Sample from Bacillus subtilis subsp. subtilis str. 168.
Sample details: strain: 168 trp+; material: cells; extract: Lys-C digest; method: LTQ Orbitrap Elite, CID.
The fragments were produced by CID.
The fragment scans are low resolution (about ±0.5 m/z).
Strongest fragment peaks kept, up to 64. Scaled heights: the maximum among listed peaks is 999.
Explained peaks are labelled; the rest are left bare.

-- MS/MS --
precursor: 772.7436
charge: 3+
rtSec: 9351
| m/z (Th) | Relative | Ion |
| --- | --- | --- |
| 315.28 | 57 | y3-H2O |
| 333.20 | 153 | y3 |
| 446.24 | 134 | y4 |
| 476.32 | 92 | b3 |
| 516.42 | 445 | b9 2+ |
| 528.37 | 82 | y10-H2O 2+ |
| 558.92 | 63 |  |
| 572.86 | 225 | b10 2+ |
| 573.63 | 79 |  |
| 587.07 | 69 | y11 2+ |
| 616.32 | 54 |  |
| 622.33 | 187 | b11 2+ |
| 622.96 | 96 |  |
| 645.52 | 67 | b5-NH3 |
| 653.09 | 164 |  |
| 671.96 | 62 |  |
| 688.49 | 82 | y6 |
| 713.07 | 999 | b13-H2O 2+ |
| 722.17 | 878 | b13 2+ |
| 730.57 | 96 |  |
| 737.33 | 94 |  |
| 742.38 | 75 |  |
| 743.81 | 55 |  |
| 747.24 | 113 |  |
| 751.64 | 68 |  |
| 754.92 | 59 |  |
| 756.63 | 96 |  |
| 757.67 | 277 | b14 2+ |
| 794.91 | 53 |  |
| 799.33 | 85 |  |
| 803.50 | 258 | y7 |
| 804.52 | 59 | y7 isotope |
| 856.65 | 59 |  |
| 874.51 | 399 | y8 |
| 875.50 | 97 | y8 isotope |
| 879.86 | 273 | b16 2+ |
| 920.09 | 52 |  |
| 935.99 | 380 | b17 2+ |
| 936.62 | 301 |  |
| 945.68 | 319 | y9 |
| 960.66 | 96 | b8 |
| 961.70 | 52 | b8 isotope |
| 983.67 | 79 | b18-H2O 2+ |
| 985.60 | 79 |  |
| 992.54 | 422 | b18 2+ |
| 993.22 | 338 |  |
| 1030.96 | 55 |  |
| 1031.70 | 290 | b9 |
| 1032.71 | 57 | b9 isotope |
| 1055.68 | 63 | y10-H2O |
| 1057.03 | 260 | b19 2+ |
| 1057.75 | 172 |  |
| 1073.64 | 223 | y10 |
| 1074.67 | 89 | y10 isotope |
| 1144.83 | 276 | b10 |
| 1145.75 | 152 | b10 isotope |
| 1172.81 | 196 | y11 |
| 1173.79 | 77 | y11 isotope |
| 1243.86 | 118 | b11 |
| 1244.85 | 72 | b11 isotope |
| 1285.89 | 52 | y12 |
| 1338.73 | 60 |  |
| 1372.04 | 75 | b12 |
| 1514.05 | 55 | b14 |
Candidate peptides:
#1 [Carbamyl]-RLYEGIGQAIVQAADEILEGK (0.65)
#2 none of these (0.35)
Observed mass: 2315.209 Da